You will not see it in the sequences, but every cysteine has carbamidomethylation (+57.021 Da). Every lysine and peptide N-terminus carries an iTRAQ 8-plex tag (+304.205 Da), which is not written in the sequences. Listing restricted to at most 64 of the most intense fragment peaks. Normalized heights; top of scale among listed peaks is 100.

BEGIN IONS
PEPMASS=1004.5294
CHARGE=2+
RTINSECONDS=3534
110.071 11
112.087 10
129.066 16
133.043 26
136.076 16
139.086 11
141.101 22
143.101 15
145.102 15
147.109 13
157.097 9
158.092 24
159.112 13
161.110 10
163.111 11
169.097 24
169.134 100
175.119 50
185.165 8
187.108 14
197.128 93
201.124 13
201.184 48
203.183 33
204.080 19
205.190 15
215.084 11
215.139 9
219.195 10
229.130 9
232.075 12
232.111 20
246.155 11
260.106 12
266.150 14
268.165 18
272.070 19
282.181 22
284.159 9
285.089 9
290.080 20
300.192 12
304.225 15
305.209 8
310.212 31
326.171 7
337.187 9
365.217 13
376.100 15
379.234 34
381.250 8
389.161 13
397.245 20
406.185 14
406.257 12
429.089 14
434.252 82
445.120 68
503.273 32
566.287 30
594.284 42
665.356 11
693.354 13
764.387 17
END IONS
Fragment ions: y1 +R 175.12, y2 +A 246.16, y3 +C 406.19, b1 +E 434.25, b2 +C 594.28, b3 +V 693.35, b4 +A 764.39, y1-NH3 158.09, y2-NH3 229.13, y3-NH3 389.16, a1 406.26, a2 566.29, a3 665.36, int. VAP 268.17, int. VLS-H2O 282.18, int. VLS 300.19, int. PVL 310.21, int. APVL 381.25, int. PVLS 397.25, imm. R-NH3 112.09, imm. C(cam) 133.04, tag ion 305.21
Candidate: ECVAPVLSVLTECAR
How sure: high
Molecular formula: C78[13C]7H146N23[15N]O27S2
Calculated mass: 2007.0436 Da
Precursor mass error: +0.3 ppm
Bond coverage: 7 of 14
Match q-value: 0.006
Source protein: Chaperone Ric-8A (Ric8a, Q80ZG1)
Protein positions: 328-342
Measured neutral mass: 2007.044 Da

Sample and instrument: The origin of the sample is Rattus rattus. The sample: material: INS-1E insulinoma cells; strain: INS-1E. The digestion used trypsin. Spectra were acquired by HCD fragmentation; the instrument was LTQ Orbitrap Velos.